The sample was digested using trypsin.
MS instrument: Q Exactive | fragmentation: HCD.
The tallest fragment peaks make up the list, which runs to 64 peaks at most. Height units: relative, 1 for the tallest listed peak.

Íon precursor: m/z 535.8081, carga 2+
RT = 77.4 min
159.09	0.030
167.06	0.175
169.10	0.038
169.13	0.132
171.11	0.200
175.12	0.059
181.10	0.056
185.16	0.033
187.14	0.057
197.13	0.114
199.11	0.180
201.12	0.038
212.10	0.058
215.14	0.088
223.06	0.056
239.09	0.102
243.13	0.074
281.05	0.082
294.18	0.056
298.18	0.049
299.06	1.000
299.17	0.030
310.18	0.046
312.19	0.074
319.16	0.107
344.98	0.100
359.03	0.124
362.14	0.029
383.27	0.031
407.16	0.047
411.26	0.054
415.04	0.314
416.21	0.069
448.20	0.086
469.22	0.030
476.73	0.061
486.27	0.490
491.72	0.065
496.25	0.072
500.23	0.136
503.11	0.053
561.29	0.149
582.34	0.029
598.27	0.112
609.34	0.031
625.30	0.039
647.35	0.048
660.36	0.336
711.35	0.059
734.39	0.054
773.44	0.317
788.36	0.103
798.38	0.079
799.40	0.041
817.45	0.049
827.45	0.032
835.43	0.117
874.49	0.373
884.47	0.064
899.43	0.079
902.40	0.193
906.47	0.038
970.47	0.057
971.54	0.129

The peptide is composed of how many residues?
10 residues long.

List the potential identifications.
  VPTIVIEGDK (prob. 0.99)

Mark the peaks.
486.27 [y(9)²⁺]; 874.49 [y(8)]; 660.36 [y(6)]; 773.44 [y(7)]; 561.29 [y(5)]; 169.13 [a(2)]; 971.54 [y(9)]; 197.13 [b(2)]; 319.16 [y(3)]; 448.20 [y(4)]; 312.19 [internal PTI]; 294.18 [internal PTI-H2O]; 411.26 [b(4)]; 298.18 [b(3)]; 383.27 [a(4)]

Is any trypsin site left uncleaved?
No missed cleavages.

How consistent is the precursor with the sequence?
-0.3 ppm, based on a calculated m/z of 535.8082.